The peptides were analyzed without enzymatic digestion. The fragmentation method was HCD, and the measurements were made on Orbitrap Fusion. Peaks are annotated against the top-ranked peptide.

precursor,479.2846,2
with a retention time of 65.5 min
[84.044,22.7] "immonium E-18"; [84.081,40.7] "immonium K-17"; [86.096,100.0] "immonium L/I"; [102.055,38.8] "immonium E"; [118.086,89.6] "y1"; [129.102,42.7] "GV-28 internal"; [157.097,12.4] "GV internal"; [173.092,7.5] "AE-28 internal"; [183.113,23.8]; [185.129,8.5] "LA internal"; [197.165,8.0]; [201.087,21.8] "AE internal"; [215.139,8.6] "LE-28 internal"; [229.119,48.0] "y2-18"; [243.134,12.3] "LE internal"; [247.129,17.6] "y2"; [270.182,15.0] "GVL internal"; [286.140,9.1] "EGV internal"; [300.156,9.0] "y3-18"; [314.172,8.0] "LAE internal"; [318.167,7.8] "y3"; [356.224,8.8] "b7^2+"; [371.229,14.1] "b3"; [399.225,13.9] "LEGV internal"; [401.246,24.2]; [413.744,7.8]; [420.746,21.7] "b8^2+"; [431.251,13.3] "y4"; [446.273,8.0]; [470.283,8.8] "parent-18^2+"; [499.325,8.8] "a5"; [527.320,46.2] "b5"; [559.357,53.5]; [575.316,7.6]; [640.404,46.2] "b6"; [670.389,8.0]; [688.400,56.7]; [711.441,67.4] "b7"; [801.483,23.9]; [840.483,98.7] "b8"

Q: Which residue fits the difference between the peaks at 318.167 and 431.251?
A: They sit 113.084 apart, and that matches leucine or isoleucine (L/I) (residue mass 113.084).

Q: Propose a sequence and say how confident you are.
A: KLEGVLAEV
Match probability: 0.99